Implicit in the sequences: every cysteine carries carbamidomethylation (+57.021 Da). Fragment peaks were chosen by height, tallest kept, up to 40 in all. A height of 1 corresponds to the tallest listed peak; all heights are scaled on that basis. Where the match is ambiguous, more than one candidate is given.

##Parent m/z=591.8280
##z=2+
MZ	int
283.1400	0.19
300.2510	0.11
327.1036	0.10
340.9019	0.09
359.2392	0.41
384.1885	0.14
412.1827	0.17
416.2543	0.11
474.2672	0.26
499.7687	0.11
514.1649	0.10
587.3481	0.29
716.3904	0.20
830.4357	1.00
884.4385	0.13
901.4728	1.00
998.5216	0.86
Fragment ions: [(359.2392, "y(3)"), (474.2672, "y(4)"), (587.3481, "y(5)"), (716.3904, "y(6)"), (830.4357, "y(7)"), (901.4728, "y(8)"), (998.5216, "y(9)"), (499.7687, "y(9)++"), (884.4385, "y(8)-NH3"), (283.1400, "int PAN"), (412.1827, "int PANE")]
Peptide call: AIPANEIDLAR
Conf.: 99%
Calculated mass: 1181.6404 Da
Explained intensity: 88%
Source protein: Deoxyribose-phosphate aldolase (deoC, B1XI10)
Neutral mass: 1181.641 Da

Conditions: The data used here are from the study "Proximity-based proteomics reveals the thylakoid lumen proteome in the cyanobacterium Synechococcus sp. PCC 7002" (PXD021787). Species in the dataset: Synechococcus sp. and Picosynechococcus sp. PCC 7002. Conditions of this sample: strain: PCC 7002; material: cells; medium: A+ medium, 37 °C, continuous light; treatment: biotin-phenol 2.5 mM 30 min then H2O2 10 mM 1 min (APEX2 labelling); extract: streptavidin enrichment of biotinylated proteins, on-bead trypsin digest. The digesting enzyme was trypsin. Instrument = Q Exactive HF-X. The peak lists were processed by MaxQuant, which moves fragments of known charge to their 1+ m/z.